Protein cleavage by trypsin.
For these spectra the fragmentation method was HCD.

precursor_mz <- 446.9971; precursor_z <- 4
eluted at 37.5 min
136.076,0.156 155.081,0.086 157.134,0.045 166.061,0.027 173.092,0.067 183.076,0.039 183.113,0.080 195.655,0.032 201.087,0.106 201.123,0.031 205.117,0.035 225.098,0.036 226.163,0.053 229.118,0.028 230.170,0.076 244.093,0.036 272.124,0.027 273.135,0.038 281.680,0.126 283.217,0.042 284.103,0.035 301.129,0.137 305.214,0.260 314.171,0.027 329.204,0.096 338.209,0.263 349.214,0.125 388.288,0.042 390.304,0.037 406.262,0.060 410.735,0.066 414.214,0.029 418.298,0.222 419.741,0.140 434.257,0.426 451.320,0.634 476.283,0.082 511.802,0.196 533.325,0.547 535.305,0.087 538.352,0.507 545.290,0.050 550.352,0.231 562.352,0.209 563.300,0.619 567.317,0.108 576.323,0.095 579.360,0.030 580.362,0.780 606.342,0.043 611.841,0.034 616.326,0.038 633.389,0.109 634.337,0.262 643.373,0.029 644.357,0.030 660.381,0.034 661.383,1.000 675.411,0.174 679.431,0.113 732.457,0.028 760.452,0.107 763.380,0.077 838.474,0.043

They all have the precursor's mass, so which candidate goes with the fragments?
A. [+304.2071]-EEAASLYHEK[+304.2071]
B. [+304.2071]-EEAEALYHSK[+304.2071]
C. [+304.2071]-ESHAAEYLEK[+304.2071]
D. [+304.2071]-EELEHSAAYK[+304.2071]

Choose B, [+304.2071]-EEAEALYHSK[+304.2071]. b and y ions matched: 8 for A, 15 for B, 4 for C and 5 for D.

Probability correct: 99%
Fragment assignments:
Y immonium	136.08
internal EA-CO	173.09
internal EA-H2O	183.08
internal EA	201.09
internal HS	225.10
y1²⁺	226.16
internal AEA	272.12
internal YH-CO	273.14
internal YH	301.13
cleaved tag	305.21
internal EAL	314.17
y3-H2O²⁺	329.20
y3²⁺	338.21
a1	406.26
y4-H2O²⁺	410.74
internal LYH	414.21
y4²⁺	419.74
b1	434.26
y1	451.32
y5²⁺	476.28
y6²⁺	511.80
a2	535.31
y2	538.35
b2-H2O	545.29
b2	563.30
y7-H2O²⁺	567.32
y7²⁺	576.32
a3	606.34
y8²⁺	611.84
b3-H2O	616.33
b3	634.34
y3	675.41
b4	763.38
y4	838.47